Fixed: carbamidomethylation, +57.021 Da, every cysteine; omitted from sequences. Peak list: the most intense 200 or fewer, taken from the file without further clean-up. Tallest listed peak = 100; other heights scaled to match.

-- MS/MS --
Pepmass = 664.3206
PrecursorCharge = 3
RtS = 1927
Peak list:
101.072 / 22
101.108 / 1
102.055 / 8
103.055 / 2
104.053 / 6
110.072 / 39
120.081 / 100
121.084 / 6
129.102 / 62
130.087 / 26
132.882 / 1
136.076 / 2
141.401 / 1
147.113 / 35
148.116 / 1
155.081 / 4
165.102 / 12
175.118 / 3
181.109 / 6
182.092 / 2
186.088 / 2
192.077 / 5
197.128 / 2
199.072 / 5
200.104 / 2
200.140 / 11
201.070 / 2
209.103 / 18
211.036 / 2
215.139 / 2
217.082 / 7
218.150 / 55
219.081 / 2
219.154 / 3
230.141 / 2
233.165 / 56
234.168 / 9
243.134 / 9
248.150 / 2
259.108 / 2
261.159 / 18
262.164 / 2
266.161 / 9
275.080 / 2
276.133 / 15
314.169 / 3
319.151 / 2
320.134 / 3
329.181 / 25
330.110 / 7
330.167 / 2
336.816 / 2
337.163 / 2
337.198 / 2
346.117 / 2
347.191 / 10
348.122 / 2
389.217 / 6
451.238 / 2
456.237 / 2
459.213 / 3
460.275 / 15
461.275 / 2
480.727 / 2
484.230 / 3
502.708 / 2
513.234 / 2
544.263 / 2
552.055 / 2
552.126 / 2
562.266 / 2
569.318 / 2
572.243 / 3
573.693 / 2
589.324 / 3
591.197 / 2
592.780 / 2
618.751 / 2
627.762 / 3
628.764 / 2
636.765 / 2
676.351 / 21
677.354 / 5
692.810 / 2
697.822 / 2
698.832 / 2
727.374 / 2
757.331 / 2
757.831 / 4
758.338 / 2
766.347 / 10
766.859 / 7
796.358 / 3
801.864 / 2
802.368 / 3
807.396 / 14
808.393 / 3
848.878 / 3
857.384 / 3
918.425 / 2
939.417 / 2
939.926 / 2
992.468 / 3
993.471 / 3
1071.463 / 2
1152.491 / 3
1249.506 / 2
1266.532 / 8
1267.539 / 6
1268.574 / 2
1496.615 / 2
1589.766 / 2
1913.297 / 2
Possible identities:
1. IFQAHKNCGQMSEIEAK (prob. 0.99)
Mods: only the fixed ones | Molecular formula: C84H135N25O27S2 | Monoisotopic mass: 1989.9401 Da | Precursor mass error: -0.0 ppm | Explained intensity: 87% | Protein match: Talin-1 (TLN1, Q9Y490) | Stretches of unproven order: A4-H5, G9-Q10
Interpreted peaks:
* 147.113 = y1
* 218.150 = y2
* 347.191 = y3
* 460.275 = y4
* 589.324 = y5
* 676.351 = y6
* 807.396 = y7
* 992.468 = y9
* 1152.491 = y10
* 1266.532 = y11
* 697.822 = y12^2+
* 801.864 = y14^2+
* 939.417 = y16^2+
* 261.159 = b2
* 389.217 = b3
* 592.780 = b10^2+
* 766.347 = b13^2+
* 129.102 = y1-H2O
* 130.087 = y1-NH3
* 200.140 = y2-H2O
* 329.181 = y3-H2O
* 330.167 = y3-NH3
* 918.425 = y8-NH3
* 1249.506 = y11-NH3
* 857.384 = y15-NH3^2+
* 692.810 = b12-H2O^2+
* 757.331 = b13-H2O^2+
* 757.831 = b13-NH3^2+
* 233.165 = a2
* 181.109 = int. AH-CO
* 186.088 = int. GQ
* 199.072 = int. SE-H2O
* 200.104 = int. QA
* 201.070 = int. MS-H2O
* 209.103 = int. AH
* 215.139 = int. EI-CO
* 217.082 = int. SE
* 219.081 = int. MS
* 243.134 = int. EI
* 266.161 = int. HK
* 275.080 = int. NC
* 276.133 = int. FQ
* 314.169 = int. IEA
* 330.110 = int. MSE-H2O
* 337.163 = int. QAH
* 337.198 = int. AHK
* 346.117 = int. CGQ
* 348.122 = int. MSE
* 451.238 = int. AHKN
* 484.230 = int. FQAH
* 101.072 = immonium Q
* 101.108 = immonium K
* 102.055 = immonium E
* 104.053 = immonium M
* 110.072 = immonium H
* 120.081 = immonium F
* 121.084 = immonium F M+1
* 148.116 = y1 M+1
* 219.154 = y2 M+1
* 234.168 = a2 M+1
* 262.164 = b2 M+1
* 461.275 = y4 M+1
* 677.354 = y6 M+1
* 758.338 = b13-NH3^2+ M+1
* 802.368 = y14^2+ M+1
* 808.393 = y7 M+1
* 939.926 = y16^2+ M+1
* 993.471 = y9 M+1
* 1267.539 = y11 M+1

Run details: Sample organism: Homo sapiens. Experimental condition: material: peripheral blood mononuclear cells; treatment: untreated control; extract: cytoplasmic proteins; method: LC-MS/MS, Q Exactive. Cleaved with trypsin. These are HCD spectra.